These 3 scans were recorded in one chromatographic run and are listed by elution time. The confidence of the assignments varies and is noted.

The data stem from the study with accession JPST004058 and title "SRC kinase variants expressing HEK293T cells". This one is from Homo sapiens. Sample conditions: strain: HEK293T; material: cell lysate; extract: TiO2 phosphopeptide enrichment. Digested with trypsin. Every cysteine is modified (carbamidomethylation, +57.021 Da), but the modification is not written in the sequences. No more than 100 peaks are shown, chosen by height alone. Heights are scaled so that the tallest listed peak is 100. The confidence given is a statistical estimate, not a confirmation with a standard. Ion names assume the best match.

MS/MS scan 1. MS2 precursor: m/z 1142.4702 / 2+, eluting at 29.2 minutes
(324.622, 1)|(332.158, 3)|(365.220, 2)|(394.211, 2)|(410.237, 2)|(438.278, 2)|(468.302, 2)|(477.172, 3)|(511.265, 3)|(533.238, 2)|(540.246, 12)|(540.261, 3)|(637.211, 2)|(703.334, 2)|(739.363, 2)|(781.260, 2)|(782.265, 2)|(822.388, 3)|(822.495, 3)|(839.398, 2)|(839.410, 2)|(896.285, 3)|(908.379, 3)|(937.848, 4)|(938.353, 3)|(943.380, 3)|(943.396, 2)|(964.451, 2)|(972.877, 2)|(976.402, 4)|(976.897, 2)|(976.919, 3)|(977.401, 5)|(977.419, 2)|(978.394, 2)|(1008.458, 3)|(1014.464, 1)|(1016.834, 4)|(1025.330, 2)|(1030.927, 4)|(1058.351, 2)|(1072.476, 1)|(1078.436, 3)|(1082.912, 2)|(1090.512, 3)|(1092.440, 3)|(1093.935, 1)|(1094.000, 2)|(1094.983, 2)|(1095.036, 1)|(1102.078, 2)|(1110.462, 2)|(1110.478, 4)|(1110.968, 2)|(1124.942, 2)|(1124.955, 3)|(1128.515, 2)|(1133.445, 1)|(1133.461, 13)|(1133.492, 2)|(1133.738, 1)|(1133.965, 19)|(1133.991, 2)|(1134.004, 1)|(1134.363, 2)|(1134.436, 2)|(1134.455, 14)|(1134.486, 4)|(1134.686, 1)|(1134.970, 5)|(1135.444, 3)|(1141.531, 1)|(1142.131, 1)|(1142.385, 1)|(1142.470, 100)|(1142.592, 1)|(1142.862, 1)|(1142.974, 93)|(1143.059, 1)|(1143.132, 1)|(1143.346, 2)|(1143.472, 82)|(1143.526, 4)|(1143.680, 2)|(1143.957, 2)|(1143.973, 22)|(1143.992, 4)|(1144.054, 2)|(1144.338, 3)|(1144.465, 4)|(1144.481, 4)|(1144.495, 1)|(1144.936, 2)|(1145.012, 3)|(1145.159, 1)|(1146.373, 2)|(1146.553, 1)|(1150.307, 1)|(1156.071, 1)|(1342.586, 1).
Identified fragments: y3 = 477.172, y4 = 637.211, y6 = 781.260, y7 = 896.285, y8 = 1025.330, y16++ = 937.848, y19++ = 1078.436, b4 = 410.237, b8 = 839.410, b5-NH3 = 540.246, b8-NH3 = 822.388, b10-NH3 = 1072.476, b11-H2O = 1128.515, parent-CH4SO++ = 1110.462, parent-H2O++ = 1133.461, parent++ = 1142.470, int(PGQSY) = 533.238, y16++ 13C = 938.353, parent-CH4SO++ 13C = 1110.968, parent-H2O++ 13C = 1133.965, parent++ 13C = 1142.974
Rank 1: QPAIM(ox)PGQSYGLEDGSCSY(ph)K, probability 90%
Chemical formula: C93H143N24O37PS2
Monoisotopic mass: 2282.9225 Da
Intensity explained: 49%
Cleavages seen: 8 of 19
Protein: Heterogeneous nuclear ribonucleoprotein L (HNRNPL, P14866)
Protein positions: 456-475
Protein's organism: Homo sapiens
Observed mass: 2282.926 Da

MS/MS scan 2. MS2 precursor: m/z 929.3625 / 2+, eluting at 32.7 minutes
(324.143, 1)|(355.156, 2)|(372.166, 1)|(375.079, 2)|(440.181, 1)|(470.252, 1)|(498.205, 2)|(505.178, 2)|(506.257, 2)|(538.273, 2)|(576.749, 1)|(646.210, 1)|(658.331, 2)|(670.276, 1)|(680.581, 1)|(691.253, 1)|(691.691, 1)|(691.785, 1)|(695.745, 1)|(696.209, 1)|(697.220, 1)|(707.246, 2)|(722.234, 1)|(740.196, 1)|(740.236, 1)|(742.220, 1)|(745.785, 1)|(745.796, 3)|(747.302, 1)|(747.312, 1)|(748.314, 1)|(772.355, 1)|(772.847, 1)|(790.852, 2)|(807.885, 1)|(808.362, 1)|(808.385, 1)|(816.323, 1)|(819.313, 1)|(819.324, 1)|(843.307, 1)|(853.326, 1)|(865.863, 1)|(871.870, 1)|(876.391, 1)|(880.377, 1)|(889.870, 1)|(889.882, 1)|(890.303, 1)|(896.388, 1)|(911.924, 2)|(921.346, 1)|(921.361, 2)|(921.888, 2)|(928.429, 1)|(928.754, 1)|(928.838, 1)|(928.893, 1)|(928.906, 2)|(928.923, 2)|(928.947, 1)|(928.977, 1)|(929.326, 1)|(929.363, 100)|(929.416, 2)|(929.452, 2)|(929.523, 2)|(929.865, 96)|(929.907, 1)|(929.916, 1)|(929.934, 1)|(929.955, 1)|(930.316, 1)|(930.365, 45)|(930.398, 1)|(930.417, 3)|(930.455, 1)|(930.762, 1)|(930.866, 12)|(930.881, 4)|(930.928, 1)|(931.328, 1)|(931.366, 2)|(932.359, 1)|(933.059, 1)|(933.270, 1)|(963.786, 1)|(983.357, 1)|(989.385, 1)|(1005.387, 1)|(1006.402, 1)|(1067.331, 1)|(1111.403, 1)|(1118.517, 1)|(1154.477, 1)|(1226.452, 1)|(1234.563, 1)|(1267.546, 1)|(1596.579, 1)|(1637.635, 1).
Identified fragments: y3 = 505.178, y5 = 747.312, y7 = 1005.387, y10++ = 745.785, y11 = 1637.635, y11++ = 819.313, b5 = 740.236, b6 = 853.326, b8 = 1111.403, b11 = 1596.579, b5-H2O = 722.234, parent-H3PO4++ = 880.377, parent++ = 929.363, y5 13C = 748.314
Rank 1: GYFEY(ph)IEENKY(ph)SR, probability 98%
Chemical formula: C78H110N18O31P2
Monoisotopic mass: 1856.7060 Da
Intensity explained: 31%
Cleavages seen: 7 of 12
Protein: Heterogeneous nuclear ribonucleoprotein U (HNRNPU, Q00839)
Protein positions: 256-268
Protein's organism: Homo sapiens
Observed mass: 1856.710 Da

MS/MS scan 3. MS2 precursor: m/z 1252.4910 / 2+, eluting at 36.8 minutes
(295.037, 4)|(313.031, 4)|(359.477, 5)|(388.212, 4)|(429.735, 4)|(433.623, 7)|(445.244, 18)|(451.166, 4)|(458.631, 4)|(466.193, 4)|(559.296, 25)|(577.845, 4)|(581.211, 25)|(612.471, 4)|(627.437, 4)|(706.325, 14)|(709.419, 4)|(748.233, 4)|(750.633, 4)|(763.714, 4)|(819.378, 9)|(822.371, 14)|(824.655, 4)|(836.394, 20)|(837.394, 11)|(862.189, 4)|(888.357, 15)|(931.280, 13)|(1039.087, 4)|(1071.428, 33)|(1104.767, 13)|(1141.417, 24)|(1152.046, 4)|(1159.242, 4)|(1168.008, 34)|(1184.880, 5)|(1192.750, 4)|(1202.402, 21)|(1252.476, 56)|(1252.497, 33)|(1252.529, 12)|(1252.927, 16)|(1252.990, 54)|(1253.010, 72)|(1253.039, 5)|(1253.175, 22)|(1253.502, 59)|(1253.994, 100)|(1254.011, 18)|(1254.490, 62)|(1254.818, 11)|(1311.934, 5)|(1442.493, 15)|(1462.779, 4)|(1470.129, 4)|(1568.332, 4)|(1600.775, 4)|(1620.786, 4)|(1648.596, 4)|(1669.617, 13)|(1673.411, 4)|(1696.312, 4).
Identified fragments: y4 = 581.211, y11 = 1442.493, b4 = 445.244, b5 = 559.296, b7 = 836.394, b7-NH3 = 819.378, parent++ = 1252.497, b7 13C = 837.394, parent++ 13C = 1252.990
Rank 1: TIMVNYNPETVSTDY(ph)DMCDR, probability 70% / TIMVNYNPETVS(ph)TDYDMCDR, probability 15% / TIMVNYNPETVST(ph)DYDMCDR, probability 5%
Positional isomers that this scan does not fully resolve.
Protein: Multifunctional protein CAD (CAD, P27708)
Protein positions: 969-988
Protein's organism: Homo sapiens
Observed mass: 2502.967 Da